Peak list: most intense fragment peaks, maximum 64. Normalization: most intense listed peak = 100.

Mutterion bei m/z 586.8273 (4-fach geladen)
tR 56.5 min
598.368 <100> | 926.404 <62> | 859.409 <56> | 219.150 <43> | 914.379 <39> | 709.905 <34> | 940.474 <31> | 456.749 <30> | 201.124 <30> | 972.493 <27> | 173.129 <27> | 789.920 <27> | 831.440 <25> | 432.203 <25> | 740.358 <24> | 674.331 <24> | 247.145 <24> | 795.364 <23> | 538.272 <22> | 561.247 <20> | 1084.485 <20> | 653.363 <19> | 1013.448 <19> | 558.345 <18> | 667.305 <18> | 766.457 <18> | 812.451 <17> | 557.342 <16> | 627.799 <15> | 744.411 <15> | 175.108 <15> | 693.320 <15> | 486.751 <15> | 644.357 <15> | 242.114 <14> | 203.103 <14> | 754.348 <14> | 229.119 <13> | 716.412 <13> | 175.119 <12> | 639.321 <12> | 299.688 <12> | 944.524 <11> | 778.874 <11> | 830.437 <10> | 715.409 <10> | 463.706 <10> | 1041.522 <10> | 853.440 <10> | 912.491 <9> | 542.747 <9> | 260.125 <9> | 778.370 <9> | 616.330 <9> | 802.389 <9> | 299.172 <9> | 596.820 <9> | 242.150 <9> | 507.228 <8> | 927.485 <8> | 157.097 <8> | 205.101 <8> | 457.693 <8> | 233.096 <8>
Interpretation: SEKPVLVQHSSILC[Carbamidomethyl]PAPVLNR (highly likely)
Precursor mass error: +2.9 ppm
Bonds covered: 6 of 20
Precursor neutral mass: 2343.280 Da
Assignments:
m/z 175.119: y1
m/z 598.368: y5
m/z 299.688: y5²⁺
m/z 766.457: y7
m/z 596.820: b11²⁺
m/z 653.363: b12²⁺
m/z 709.905: b13²⁺
m/z 789.920: b14²⁺
m/z 644.357: b12-H2O²⁺
Likely co-fragmented peptide: TTGLMGLAVC[Carbamidomethyl]DTPHER [z=3] - b2 203.103, b3 260.125, y4 538.272, y5 639.321, y6 754.348, y7 914.379, y8 1013.448, y9 1084.485

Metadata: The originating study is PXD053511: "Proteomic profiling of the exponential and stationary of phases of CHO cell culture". The sample comes from Cricetulus griseus. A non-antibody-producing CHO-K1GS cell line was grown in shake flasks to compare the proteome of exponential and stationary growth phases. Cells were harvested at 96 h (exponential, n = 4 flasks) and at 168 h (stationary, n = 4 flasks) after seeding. Sample conditions: strain: CHO-K1GS (non-antibody producing); material: cell pellet; medium: CD FortiCHO with 4 mM L-glutamine; treatment: cycloheximide before harvest; dose: 100 µg/ml for 5 min; time: 96 h (exponential phase). The digest was prepared with trypsin. Which instrument and fragmentation? Orbitrap Eclipse and HCD.